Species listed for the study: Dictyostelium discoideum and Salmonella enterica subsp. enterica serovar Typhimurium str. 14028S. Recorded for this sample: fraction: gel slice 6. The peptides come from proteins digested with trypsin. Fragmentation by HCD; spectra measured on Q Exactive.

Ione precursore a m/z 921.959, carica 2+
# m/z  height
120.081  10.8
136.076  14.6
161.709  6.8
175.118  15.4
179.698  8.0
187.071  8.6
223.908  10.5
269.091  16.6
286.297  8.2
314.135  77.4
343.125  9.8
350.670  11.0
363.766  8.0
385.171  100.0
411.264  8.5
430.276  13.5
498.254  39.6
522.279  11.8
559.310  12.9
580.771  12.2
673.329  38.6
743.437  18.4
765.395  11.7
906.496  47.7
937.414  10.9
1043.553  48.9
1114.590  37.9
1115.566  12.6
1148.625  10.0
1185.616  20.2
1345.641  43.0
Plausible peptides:
1) (+27.99)-VADAIC(+57.02)AAHYALEAALR	90%
Chemical formula: C80H127N23O25S; Calculated mass: 1841.9094 Da; Explained intensity: 81%; Cleavages seen: 11 of 16; Taxon: Dictyostelium discoideum; Precursor neutral mass: 1841.903 Da
Explained peaks:
y1: 175.118
y4: 430.276
y5: 559.310
y7: 743.437
y8: 906.496
y9: 1043.553
y9^2: 522.279
y10: 1114.590
y11: 1185.616
y12: 1345.641
y12^2: 673.329
y14^2: 765.395
b3: 314.135
b4: 385.171
b5: 498.254
b9: 937.414
internal AD: 187.071
immonium Y: 136.076